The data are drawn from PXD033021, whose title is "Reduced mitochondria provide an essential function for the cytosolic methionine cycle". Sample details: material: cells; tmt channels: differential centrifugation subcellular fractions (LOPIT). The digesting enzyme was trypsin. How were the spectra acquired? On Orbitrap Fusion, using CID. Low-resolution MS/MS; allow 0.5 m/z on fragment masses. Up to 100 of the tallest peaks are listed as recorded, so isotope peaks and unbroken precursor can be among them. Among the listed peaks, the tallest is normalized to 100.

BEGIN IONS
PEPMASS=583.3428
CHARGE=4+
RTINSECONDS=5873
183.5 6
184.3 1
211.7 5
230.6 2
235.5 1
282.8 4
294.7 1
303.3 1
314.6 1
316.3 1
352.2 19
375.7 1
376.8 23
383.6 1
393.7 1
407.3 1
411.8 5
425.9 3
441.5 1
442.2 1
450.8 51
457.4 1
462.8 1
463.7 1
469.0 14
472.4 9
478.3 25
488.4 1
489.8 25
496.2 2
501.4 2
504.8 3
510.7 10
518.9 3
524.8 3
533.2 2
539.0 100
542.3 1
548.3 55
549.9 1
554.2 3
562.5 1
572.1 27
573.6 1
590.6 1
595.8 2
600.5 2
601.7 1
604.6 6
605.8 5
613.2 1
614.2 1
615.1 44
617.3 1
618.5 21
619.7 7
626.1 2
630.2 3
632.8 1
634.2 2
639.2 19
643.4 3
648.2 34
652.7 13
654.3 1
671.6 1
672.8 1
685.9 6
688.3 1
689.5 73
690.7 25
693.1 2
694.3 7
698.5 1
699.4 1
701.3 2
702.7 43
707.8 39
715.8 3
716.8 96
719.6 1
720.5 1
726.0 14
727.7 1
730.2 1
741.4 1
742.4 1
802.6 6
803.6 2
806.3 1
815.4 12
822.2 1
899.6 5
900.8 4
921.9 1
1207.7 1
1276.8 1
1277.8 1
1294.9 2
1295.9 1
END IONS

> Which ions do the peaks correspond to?
489.8 = y(2)+ +LK(+229.16), 618.5 = y(3)+ +E, 689.5 = y(4)+ +A, 802.6 = y(5)+ +I, 899.6 = y(6)+ +P, 450.8 = y(6)++, 815.4 = y(12)++, 702.7 = b(2)+ +(+229.16)-K(+229.16)D, 352.2 = b(2)++, 648.2 = b(7)++, 716.8 = b(8)++ +H, 478.3 = b(8)+++, 548.3 = b(10)+++ +PI, 572.1 = b(11)+++ +A, 615.1 = b(12)+++ +E, 652.7 = b(13)+++ +L, 639.2 = b(7)-H2O++, 707.8 = b(8)-H2O++, 472.4 = y(2)-NH3+ or b(8)-H2O+++, 510.7 = b(9)+++ or y(7)-NH3++, 803.6 = y(5)+ iso1

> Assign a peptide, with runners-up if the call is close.
(+229.16)-K(+229.16)DFWATSHPIAELK(+229.16) [99%]

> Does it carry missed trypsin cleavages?
The missed-cleavage count is 1, with no cut after K1.

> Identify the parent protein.
40S ribosomal protein S10 (PAPYR_6032, A0ABQ8UG20), residues 93 to 106.

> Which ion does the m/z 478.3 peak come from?
That peak, m/z 478.3, is b(8)+++: the first 8 residues (KDFWATSH), charge 3+.